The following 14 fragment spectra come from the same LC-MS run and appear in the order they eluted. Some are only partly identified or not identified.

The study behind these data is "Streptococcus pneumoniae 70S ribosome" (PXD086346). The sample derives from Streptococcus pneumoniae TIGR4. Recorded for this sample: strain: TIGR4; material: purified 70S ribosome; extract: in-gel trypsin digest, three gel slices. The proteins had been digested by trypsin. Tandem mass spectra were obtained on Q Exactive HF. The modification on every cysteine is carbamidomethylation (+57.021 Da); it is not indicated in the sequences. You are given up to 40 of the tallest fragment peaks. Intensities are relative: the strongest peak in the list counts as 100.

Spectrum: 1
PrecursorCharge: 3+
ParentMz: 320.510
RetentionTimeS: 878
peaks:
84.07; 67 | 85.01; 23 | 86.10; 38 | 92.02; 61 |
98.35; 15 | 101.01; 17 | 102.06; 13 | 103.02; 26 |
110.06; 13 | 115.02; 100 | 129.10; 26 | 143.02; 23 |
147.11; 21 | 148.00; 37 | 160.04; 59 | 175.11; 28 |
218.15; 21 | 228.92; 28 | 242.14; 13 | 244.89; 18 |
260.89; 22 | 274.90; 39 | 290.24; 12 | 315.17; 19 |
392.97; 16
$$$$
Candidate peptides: {"KGEAELNAK": 0.90}
Modifications: none
Calculated mass: 958.5084 Da
Explained intensity: 18%
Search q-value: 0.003
Neutral mass: 958.508 Da
Residues the ladder does not order: K1-E3, A4-N7
Peaks accounted for:
86.10	immonium L/I
102.06	immonium E
129.10	y1-H2O+
147.11	y1+
218.15	y2+
315.17	b3+

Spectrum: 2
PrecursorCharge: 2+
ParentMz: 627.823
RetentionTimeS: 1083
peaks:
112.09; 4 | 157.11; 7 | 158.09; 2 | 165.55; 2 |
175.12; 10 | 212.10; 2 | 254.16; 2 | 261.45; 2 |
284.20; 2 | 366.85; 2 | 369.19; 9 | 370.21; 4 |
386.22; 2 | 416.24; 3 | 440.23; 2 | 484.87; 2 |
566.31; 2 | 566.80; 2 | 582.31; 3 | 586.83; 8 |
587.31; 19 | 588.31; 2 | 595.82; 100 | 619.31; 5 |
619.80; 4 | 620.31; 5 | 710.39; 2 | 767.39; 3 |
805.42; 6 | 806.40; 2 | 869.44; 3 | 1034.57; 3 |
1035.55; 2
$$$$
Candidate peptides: {"RPGSM[+15.9949]GPVAPNR": 0.90}
Modifications: oxidation on M5
Calculated mass: 1253.6299 Da
Explained intensity: 66%
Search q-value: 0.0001
Neutral mass: 1253.631 Da
Residues the ladder does not order: R1-P2, G3-M5, G6-A9, P10-N11
Peaks accounted for:
112.09	immonium R-NH3
157.11	y1-H2O+
158.09	y1-NH3+
175.12	y1+
254.16	b2+
369.19	y3-NH3+
386.22	y3+
440.23	y4-NH3+
595.82	precursor-CH4SO++
619.31	precursor-NH3++
710.39	y7+
869.44	b9+

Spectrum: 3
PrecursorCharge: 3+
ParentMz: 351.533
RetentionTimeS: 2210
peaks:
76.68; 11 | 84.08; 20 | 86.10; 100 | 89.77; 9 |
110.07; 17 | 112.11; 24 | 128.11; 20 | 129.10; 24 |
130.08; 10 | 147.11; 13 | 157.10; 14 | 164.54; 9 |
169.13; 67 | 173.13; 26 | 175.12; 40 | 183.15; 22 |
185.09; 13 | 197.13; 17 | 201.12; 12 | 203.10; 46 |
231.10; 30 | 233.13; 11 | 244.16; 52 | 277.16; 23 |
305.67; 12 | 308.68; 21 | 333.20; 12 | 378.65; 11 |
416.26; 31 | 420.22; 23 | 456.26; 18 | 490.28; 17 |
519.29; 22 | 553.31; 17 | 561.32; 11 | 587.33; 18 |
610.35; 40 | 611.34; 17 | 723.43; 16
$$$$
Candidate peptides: {"VTELGHIQR": 0.99}
Modifications: none
Calculated mass: 1051.5774 Da
Explained intensity: 36%
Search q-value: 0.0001
Neutral mass: 1051.577 Da
Residues the ladder does not order: V1-T2, I7-Q8
Peaks accounted for:
86.10	immonium L/I
110.07	immonium H
173.13	a2+
175.12	y1+
201.12	b2+
277.16	y4++
305.67	y5++
416.26	y3+
553.31	y4+
610.35	y5+
723.43	y6+

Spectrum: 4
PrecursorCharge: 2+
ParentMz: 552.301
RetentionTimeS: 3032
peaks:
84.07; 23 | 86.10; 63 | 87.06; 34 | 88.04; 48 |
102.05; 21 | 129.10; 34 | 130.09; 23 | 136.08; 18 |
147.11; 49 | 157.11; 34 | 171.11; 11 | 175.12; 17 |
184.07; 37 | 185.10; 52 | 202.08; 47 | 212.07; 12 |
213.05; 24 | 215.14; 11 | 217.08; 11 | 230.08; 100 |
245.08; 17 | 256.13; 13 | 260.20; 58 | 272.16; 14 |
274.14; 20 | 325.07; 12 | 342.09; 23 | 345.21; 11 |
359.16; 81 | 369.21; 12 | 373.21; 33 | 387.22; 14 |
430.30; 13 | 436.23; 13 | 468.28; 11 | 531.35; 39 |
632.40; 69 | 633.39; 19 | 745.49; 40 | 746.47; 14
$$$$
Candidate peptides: {"NDELTTAVIK": 0.99}
Modifications: none
Calculated mass: 1102.5870 Da
Explained intensity: 70%
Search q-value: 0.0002
Neutral mass: 1102.587 Da
Residues the ladder does not order: N1-D2, A7-V8
Peaks accounted for:
86.10	immonium L/I
87.06	a1+
88.04	immonium D
102.05	immonium E
129.10	y1-H2O+
130.09	y1-NH3+
147.11	y1+
171.11	AV internal
202.08	a2+
212.07	b2-H2O+
213.05	b2-NH3+
215.14	LT internal
217.08	DE-CO internal
230.08	b2+
245.08	DE internal
256.13	TTA-H2O internal
260.20	y2+
272.16	TAV internal
274.14	TTA internal
342.09	b3-NH3+
373.21	TTAV internal
387.22	LTTA internal
430.30	y4+
531.35	y5+
632.40	y6+
745.49	y7+

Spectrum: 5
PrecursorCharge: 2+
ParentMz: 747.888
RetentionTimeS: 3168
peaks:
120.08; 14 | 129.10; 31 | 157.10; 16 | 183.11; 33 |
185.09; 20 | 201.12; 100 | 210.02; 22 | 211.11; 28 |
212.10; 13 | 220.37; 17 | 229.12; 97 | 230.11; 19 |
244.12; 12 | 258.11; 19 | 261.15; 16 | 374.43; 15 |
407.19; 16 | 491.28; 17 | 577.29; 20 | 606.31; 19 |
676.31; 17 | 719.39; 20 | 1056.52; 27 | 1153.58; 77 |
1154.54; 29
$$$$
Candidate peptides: {"EVIPSSYLDDKTK": 0.99}
Modifications: none
Calculated mass: 1493.7613 Da
Explained intensity: 58%
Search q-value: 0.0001
Neutral mass: 1493.761 Da
Residues the ladder does not order: E1-V2, S5-L8, D10-K13
Peaks accounted for:
129.10	y1-H2O+
201.12	a2+
211.11	b2-H2O+
229.12	b2+
491.28	y4+
577.29	y10++
606.31	y5+
1056.52	y9+
1153.58	y10+

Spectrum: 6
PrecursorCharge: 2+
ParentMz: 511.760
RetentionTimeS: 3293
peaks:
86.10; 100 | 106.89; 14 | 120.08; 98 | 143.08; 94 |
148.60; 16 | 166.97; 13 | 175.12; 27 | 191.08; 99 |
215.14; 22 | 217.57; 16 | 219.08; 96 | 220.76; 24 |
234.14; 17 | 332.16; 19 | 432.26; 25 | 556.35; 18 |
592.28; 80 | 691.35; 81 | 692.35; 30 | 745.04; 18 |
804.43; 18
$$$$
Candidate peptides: {"SMIVCLSGR": 0.99}
Modifications: only the fixed ones
Calculated mass: 1021.5049 Da
Explained intensity: 59%
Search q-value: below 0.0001
Neutral mass: 1021.505 Da
Residues the ladder does not order: S1-M2, L6-G8
Peaks accounted for:
86.10	immonium L/I
175.12	y1+
191.08	a2+
219.08	b2+
332.16	b3+
432.26	y4+
592.28	y5+
691.35	y6+
804.43	y7+

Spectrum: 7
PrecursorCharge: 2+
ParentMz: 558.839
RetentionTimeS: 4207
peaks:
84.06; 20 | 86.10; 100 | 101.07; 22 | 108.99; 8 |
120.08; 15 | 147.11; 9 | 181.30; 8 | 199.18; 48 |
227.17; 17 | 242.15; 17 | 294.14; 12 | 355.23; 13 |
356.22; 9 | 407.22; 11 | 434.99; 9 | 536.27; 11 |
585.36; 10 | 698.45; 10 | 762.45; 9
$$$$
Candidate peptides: {"ILQLIELM[+15.9949]K": 0.50, "LLQLIELM[+15.9949]K": 0.50}
I/L variants: identical fragment masses.
Neutral mass: 1115.663 Da
Peaks accounted for, taking the likeliest candidate:
86.10	immonium L/I
101.07	immonium Q
147.11	y1+
199.18	a2+
227.17	b2+
242.15	LQ internal
294.14	y2+
355.23	b3+
356.22	LIE internal
407.22	y3+
536.27	y4+
762.45	y6+

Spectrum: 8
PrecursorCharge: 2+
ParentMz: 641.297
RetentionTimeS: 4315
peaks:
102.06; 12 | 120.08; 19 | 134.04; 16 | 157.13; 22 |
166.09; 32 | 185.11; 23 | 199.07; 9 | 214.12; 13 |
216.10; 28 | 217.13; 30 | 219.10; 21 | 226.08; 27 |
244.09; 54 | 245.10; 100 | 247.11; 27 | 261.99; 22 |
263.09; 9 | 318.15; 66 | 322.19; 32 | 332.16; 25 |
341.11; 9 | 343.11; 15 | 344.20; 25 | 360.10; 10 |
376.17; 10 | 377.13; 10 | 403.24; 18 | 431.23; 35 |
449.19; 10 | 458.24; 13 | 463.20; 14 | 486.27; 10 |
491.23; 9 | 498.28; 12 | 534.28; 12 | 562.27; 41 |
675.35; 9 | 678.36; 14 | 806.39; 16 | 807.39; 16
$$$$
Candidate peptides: {"VM[+15.9949]ALMPFVNED": 0.99}
Modifications: oxidation on M2
Calculated mass: 1280.5781 Da
Explained intensity: 45%
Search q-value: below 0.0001
Neutral mass: 1280.579 Da
Residues the ladder does not order: V1-M2, P6-F7
Peaks accounted for:
102.06	immonium E
120.08	immonium F
134.04	y1+
247.11	b2+
263.09	y2+
318.15	b3+
332.16	M[+15.9949]AL internal
344.20	PFV internal
360.10	y3-NH3+
376.17	MPF internal
377.13	y3+
403.24	a4+
431.23	b4+
458.24	PFVN internal
463.20	M[+15.9949]ALM internal
498.28	b5-CH4SO+
534.28	a5+
562.27	b5+
806.39	b7+
807.39	b7+ isotope

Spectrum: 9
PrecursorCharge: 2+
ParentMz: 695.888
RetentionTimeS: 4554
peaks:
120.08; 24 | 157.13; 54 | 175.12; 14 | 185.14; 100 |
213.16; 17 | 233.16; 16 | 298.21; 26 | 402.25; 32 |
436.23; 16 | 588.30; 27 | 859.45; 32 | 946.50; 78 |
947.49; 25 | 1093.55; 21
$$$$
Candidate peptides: {"AILFSGTIADNLR": 0.90}
Modifications: none
Calculated mass: 1389.7616 Da
Explained intensity: 58%
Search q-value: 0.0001
Neutral mass: 1389.761 Da
Residues the ladder does not order: A1-L3, G6-D10, N11-L12
Peaks accounted for:
120.08	immonium F
157.13	a2+
175.12	y1+
298.21	b3+
402.25	y3+
859.45	y8+
946.50	y9+
1093.55	y10+

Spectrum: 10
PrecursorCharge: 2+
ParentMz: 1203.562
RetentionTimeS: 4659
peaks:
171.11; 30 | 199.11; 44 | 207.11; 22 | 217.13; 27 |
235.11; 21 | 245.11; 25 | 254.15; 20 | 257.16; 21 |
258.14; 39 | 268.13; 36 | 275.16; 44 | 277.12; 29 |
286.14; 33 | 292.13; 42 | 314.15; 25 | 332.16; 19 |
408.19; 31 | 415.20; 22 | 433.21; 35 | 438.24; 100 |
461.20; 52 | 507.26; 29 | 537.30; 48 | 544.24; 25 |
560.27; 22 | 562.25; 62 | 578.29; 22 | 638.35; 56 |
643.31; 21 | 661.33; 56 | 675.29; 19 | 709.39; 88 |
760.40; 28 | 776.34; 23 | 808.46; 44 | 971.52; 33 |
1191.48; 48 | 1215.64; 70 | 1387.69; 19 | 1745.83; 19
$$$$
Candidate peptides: {"TPSFEVDDEGNPFYVATVYQK": 0.99}
Modifications: none
Calculated mass: 2405.1063 Da
Explained intensity: 84%
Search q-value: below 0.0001
Neutral mass: 2405.109 Da
Residues the ladder does not order: T1-P2, D8-N11, P12-F13, Y19-K21
Peaks accounted for:
171.11	a2+
199.11	b2+
207.11	SF-CO internal
235.11	SF internal
257.16	y2-H2O+
258.14	a3+
268.13	b3-H2O+
286.14	b3+
292.13	YQ internal
314.15	PSF-H2O internal
332.16	PSF internal
408.19	PFY internal
415.20	b4-H2O+
433.21	b4+
438.24	y3+
461.20	PSFE internal
507.26	PFYV internal
537.30	y4+
544.24	b5-H2O+
560.27	PSFEV internal
562.25	b5+
638.35	y5+
643.31	b6-H2O+
661.33	b6+
709.39	y6+
776.34	b7+
808.46	y7+
971.52	y8+
1191.48	b11+
1215.64	y10+
1745.83	y15+

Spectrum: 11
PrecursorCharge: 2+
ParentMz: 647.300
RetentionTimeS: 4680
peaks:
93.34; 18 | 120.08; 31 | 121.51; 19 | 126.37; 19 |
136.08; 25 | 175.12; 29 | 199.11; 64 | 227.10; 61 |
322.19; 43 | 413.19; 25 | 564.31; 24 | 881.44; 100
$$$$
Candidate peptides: {"GEPEWMLEFR": 0.90}
Modifications: none
Calculated mass: 1292.5860 Da
Explained intensity: 77%
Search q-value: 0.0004
Neutral mass: 1292.585 Da
Residues the ladder does not order: G1-E4, W5-M6, L7-E8
Peaks accounted for:
120.08	immonium F
175.12	y1+
199.11	EP-CO internal
227.10	EP internal
322.19	y2+
564.31	y4+
881.44	y6+

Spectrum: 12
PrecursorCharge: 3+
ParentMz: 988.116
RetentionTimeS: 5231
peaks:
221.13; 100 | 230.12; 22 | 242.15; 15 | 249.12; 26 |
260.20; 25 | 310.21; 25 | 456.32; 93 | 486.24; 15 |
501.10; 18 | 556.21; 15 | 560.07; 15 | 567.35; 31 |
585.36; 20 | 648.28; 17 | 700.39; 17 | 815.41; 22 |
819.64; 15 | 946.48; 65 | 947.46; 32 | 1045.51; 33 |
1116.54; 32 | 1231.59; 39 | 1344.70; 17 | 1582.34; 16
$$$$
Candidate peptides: {"TFADGSSMYDSLNTGAIDAVMDDEPVLK": 0.90}
Modifications: none
Calculated mass: 2961.3260 Da
Explained intensity: 69%
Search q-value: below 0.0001
Neutral mass: 2961.326 Da
Residues the ladder does not order: T1-F2, A3-A16, V20-M21, P25-V26, L27-K28
Peaks accounted for:
221.13	a2+
230.12	TGA internal
249.12	b2+
260.20	y2+
310.21	PVL internal
456.32	y4+
567.35	y5-H2O+
585.36	y5+
700.39	y6+
815.41	y7+
1045.51	y9+
1116.54	y10+
1231.59	y11+
1344.70	y12+

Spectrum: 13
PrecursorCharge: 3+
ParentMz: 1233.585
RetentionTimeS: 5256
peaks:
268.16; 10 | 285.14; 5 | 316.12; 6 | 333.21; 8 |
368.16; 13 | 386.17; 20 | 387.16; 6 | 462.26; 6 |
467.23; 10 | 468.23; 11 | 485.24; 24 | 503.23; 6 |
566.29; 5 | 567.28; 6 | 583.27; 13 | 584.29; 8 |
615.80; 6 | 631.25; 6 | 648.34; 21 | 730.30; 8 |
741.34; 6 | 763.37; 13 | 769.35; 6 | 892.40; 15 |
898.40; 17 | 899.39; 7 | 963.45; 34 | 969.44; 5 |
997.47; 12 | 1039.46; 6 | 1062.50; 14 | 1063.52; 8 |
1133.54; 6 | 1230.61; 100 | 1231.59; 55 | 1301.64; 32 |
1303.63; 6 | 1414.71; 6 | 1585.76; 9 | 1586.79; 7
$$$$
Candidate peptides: {"NSTTVVTSNGIDGLFTNDNYGNLAPAVAEDWEVSK": 0.90}
Modifications: none
Calculated mass: 3697.7384 Da
Explained intensity: 59%
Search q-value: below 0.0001
Neutral mass: 3697.733 Da
Residues the ladder does not order: N1-Y20, G21-N22, V33-K35
Peaks accounted for:
333.21	y3+
386.17	b4-H2O+
462.26	y4+
485.24	b5-H2O+
567.28	y10++
583.27	PAVAED internal
615.80	y11++
648.34	y5+
763.37	y6+
892.40	y7+
963.45	y8+
1062.50	y9+
1133.54	y10+
1230.61	y11+
1301.64	y12+
1414.71	y13+
1585.76	y15+

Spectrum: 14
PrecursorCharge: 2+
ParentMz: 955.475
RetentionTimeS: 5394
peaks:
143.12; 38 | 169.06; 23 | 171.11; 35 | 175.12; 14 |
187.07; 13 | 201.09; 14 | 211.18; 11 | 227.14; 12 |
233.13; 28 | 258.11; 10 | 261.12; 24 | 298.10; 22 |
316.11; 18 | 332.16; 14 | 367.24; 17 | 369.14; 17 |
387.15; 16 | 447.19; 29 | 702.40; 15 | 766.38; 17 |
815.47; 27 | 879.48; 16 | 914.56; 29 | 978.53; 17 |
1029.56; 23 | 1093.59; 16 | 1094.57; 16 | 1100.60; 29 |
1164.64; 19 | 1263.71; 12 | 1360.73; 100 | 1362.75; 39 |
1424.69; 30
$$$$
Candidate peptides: {"AVEGEPYADVLSM[+15.9949]MLLR": 0.45, "AVEGEPYADVLSMM[+15.9949]LLR": 0.45}
The fragments leave the site open.
Neutral mass: 1908.935 Da
Peaks accounted for, taking the likeliest candidate:
143.12	a2+
171.11	b2+
175.12	y1+
298.10	EGE-H2O internal
316.11	EGE internal
332.16	PYA internal
447.19	GEPY internal
766.38	y6+
815.47	y7-CH4SO+
879.48	y7+
978.53	y8+
1093.59	y9+
1360.73	y12-CH4SO+
1424.69	y12+